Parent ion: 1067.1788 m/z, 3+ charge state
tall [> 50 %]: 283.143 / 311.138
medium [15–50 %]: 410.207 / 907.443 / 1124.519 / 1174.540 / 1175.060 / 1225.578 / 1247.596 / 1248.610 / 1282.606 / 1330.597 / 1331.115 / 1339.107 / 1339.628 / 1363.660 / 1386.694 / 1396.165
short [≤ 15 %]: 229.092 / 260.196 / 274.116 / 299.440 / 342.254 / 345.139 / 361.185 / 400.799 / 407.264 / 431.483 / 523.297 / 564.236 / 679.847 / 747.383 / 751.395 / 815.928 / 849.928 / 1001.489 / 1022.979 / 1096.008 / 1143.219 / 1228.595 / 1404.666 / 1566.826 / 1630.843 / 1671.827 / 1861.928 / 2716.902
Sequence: YFVINNTTGFNDDVVDREVSYTQDFIK, probability 90%
Formula: C144H211N35O48
Error: -0.0 ppm
Measured neutral mass: 3198.515 Da
Stretches of unproven order: Y1-F2, N5-T7, T8-D12, V14-V19, S20-Y21, T22-Q23, I26-K27
Explained peaks:
- 260.196: y2
- 407.264: y3
- 751.395: y6
- 1001.489: y8
- 849.928: y14^2
- 907.443: y15^2
- 1174.540: y20^2
- 1339.107: y23^2
- 311.138: b2
- 410.207: b3
- 523.297: b4
- 1339.628: b23^2
- 1330.597: b23-H2O^2
- 1331.115: b23-NH3^2
- 283.143: a2
- 229.092: internal NN
- 345.139: internal TQD

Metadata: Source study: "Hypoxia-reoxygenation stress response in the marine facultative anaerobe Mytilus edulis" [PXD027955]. Source species: Mytilus edulis. Conditions of this sample: material: digestive gland mitochondria; extract: phosphoprotein enrichment; treatment: normoxic control. Protease used: trypsin. Recorded on Q Exactive.